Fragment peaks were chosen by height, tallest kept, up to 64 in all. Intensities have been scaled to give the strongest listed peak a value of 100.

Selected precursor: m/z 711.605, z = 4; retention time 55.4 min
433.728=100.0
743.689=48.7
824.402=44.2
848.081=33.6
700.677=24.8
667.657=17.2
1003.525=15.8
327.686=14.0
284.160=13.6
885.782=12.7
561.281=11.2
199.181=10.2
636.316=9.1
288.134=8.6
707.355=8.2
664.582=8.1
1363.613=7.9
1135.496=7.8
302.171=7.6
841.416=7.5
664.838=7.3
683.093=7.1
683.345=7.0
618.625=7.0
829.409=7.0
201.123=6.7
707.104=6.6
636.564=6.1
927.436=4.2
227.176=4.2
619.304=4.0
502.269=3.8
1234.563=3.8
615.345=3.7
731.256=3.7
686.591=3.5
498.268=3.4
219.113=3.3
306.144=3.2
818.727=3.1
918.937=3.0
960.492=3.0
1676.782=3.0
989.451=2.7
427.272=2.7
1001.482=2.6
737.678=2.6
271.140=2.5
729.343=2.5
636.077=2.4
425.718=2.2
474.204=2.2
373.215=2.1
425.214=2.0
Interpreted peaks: y4 (498.268), y5(2+) (327.686), y7(2+) (433.728), y14(2+) (841.416), y14(3+) (561.281), y16(2+) (927.436), y16(3+) (618.625), y17(3+) (667.657), y18(3+) (700.677), y19(3+) (743.689), y20(3+) (824.402), y21(3+) (848.081), y21(4+) (636.316), y22(3+) (885.782), y22(4+) (664.582), b3 (302.171), b5 (615.345), y7-17(2+) (425.214), y16-17(2+) (918.937), b3-18 (284.160), precursor-18(4+) (707.104), precursor-17(4+) (707.355), int SL (201.123), y7-17(2+) 13C (425.718), y21(4+) 13C (636.564), y22(4+) 13C (664.838)
Candidate peptides: {"TSLAK[GG]EVFGDTLNESRDPDRPPER": "very likely"}
Elemental formula: C119H191N37O44 | Matched intensity: 76% | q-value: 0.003 | Organism: Mus musculus | Observed mass: 2842.391 Da

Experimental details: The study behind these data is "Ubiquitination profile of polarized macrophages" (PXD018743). Sample source (organism): Mus musculus. Sample conditions: material: macrophages; treatment: vehicle (PBS); extract: K-ε-GG ubiquitin remnant peptide enrichment. Protease used: trypsin. Fragmentation by HCD; spectra measured on Q Exactive.